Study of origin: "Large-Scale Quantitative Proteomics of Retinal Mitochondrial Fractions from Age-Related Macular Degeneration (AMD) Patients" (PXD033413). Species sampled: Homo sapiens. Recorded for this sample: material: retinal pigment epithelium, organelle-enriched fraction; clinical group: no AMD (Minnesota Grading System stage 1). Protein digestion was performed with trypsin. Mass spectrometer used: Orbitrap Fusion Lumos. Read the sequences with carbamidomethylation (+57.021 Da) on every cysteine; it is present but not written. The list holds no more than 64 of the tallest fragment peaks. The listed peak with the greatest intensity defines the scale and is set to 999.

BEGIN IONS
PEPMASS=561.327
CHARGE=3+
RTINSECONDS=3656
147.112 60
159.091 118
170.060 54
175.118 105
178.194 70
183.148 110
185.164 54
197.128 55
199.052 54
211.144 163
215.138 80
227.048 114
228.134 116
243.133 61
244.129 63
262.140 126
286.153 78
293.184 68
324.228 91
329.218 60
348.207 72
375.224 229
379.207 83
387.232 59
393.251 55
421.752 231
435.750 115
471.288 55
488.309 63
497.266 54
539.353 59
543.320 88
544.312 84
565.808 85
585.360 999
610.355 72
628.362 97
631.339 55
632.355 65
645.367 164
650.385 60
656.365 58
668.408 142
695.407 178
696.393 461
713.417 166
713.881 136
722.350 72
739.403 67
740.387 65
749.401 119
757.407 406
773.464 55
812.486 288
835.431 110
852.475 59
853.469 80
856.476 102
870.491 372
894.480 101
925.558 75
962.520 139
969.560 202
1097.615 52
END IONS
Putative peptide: KKELEEIVQPIIS[Formyl]K - probable, 90%
Modified residues: formylation on S13 | Formula: C76H132N18O24 | Monoisotopic mass: 1680.9662 Da | Cleavages seen: 9 of 13 | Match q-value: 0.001 | Taxon: Homo sapiens | Neutral mass: 1680.959 Da
Peak assignments:
| m/z | ion |
|---|---|
| 147.112 | y1 |
| 183.148 | internal PI-28 |
| 211.144 | internal PI |
| 215.138 | internal EL-28 |
| 228.134 | internal VQ |
| 243.133 | internal EL |
| 244.129 | y2-18 |
| 262.140 | y2 |
| 293.184 | y5^2+ |
| 324.228 | internal PII |
| 348.207 | y6-18^2+ |
| 375.224 | y3 |
| 379.207 | b6^2+ |
| 435.750 | b7^2+ |
| 488.309 | y4 |
| 585.360 | y5 |
| 610.355 | b5-18 |
| 628.362 | b5 |
| 695.407 | y6-18 |
| 696.393 | y6-17 |
| 713.417 | y6 |
| 739.403 | b6-18 |
| 740.387 | b6-17 |
| 757.407 | b6 |
| 812.486 | y7 |
| 852.475 | b7-18 |
| 853.469 | b7-17 |
| 870.491 | b7 |
| 969.560 | b8 |
| 1097.615 | b9 |